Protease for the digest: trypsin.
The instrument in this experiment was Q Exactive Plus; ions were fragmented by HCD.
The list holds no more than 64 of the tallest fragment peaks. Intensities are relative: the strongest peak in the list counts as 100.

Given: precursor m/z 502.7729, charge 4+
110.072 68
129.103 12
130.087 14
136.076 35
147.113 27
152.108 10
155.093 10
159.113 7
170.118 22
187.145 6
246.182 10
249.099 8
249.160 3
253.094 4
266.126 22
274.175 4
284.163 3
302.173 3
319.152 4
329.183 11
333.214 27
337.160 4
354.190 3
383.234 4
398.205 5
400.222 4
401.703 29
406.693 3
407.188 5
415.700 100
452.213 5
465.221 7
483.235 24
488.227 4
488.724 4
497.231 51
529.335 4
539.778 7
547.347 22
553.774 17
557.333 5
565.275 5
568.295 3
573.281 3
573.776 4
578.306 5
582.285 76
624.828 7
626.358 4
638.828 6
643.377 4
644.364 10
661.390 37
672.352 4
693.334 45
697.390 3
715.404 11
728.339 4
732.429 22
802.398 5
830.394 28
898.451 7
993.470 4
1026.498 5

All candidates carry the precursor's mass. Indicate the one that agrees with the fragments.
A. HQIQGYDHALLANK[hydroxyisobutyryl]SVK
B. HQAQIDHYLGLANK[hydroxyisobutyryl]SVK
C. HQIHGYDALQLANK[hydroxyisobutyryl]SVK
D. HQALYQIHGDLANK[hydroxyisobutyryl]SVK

(B)
Per candidate, the matched b and y ions number 10 for A, 18 for B, 11 for C and 11 for D.

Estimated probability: 90%
Ion assignments:
Imm-H: 110.072
y1-18: 129.103
y1-17: 130.087
Imm-Y: 136.076
y1: 147.113
y2: 246.182
b2-17: 249.099
int(DH): 253.094
b2: 266.126
y4^2+: 274.175
int(K[hydroxyisobutyryl]S-18): 284.163
int(K[hydroxyisobutyryl]S): 302.173
b3-18: 319.152
int(NK[hydroxyisobutyryl]): 329.183
y3: 333.214
b3: 337.160
int(ANK[hydroxyisobutyryl]): 400.222
b7-18^2+: 406.693
b7-17^2+: 407.188
b7^2+: 415.700
b4: 465.221
b8-18^2+: 488.227
b8-17^2+: 488.724
b8^2+: 497.231
y4-18: 529.335
y4: 547.347
b9^2+: 553.774
b10-18^2+: 573.281
b10-17^2+: 573.776
b5: 578.306
b10^2+: 582.285
b11^2+: 638.828
y5-18: 643.377
y5-17: 644.364
y5: 661.390
b6: 693.334
y6-17: 715.404
y6: 732.429
a7: 802.398
b7: 830.394